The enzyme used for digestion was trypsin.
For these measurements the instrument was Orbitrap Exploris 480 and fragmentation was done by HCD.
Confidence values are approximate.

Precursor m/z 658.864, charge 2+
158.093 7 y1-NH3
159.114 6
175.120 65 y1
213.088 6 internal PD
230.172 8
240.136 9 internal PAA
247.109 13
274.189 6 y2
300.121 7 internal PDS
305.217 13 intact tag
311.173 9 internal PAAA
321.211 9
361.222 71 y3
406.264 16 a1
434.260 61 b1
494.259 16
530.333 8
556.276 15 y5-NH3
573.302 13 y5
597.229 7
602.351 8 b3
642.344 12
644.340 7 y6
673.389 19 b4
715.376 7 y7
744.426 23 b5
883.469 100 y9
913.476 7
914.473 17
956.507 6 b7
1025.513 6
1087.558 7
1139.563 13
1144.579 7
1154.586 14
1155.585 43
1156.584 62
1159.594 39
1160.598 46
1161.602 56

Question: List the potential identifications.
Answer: (tmtpro)-EPAAAPDSVR (99%)

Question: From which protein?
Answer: TAF6-like RNA polymerase II p300/CBP-associated factor-associated factor 65 kDa subunit 6L (Taf6l, Q8R2K4), residues 473 to 482.

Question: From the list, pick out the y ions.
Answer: y1, y2, y3, y5, y6, y7 and y9.